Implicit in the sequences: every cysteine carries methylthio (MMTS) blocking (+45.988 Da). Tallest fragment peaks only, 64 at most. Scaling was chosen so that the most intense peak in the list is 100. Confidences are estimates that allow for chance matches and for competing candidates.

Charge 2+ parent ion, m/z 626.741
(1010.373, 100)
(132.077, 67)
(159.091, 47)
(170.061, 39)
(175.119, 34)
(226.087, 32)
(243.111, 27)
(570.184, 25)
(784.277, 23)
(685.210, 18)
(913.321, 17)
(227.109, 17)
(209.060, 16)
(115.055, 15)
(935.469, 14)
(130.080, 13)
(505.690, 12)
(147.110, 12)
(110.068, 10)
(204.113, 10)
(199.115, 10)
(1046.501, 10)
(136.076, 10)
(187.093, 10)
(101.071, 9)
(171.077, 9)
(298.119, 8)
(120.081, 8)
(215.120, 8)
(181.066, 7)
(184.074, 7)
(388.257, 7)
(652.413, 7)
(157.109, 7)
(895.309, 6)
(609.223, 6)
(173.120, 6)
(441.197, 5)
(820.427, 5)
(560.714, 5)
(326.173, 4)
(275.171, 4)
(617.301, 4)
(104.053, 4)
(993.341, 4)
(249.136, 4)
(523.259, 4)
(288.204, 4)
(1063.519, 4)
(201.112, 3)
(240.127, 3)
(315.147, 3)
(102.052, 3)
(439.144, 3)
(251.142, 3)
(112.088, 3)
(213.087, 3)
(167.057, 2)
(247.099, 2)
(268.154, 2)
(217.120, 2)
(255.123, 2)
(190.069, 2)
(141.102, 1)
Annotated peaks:
* 101.071 = immonium Q
* 104.053 = immonium M
* 112.088 = immonium R-NH3
* 157.109 = y1-H2O
* 175.119 = y1
* 243.111 = b2
* 326.173 = internal PEV
* 439.144 = y3
* 441.197 = internal PEVD
* 505.690 = y8^2
* 560.714 = y9-H2O^2
* 570.184 = y4
* 685.210 = y5
* 784.277 = y6
* 895.309 = y7-H2O
* 913.321 = y7
* 993.341 = y8-NH3
* 1010.373 = y8
Top candidate: NQPEVDMCDR (99%)
Modified residues: only the fixed ones
Chemical formula: C47H77N15O19S3
Intensity explained: 40%
Neutral mass: 1251.467 Da

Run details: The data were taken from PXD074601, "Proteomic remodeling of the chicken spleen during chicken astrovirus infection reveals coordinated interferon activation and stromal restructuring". The sample was obtained from Gallus gallus. Spleen homogenized in SDS buffer, FASP digestion with trypsin/LysC after TCEP reduction and MMTS alkylation; nanoAcquity UPLC RP-18 160 min gradient, Q Exactive, data-dependent top-12 MS/MS, label-free quantification. The sample: strain: specific-pathogen-free White Leghorn; material: spleen; time: 4 days post-infection. The protease used was trypsin. The instrument used was Q Exactive.